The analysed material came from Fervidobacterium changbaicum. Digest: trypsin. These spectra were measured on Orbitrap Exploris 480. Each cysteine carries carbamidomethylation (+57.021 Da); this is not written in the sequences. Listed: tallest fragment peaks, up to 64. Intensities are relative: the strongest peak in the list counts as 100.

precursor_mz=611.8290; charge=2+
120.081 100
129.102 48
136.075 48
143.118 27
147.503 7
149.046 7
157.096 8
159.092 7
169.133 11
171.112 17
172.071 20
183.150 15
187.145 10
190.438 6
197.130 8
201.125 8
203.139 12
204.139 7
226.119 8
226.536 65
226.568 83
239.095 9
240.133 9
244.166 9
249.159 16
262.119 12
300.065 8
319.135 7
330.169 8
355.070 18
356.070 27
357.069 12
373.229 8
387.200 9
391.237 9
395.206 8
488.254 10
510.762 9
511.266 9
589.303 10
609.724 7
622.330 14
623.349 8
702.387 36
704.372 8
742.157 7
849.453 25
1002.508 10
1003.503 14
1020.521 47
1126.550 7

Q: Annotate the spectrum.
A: y2 +LA 203.139; b3 +KMI 373.229; b4 +D 488.254; b5 +T 589.303; b6 +L 702.387; b7 +F 849.453; b9 +NG 1020.521; b9^2+ 510.762; b9-H2O 1002.508; b9-NH3 1003.503; int(IDT) 330.169; Imm-F 120.081; b9^2+ isotope 511.266

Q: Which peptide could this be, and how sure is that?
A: KMIDTLFNGLA (confidence 99%)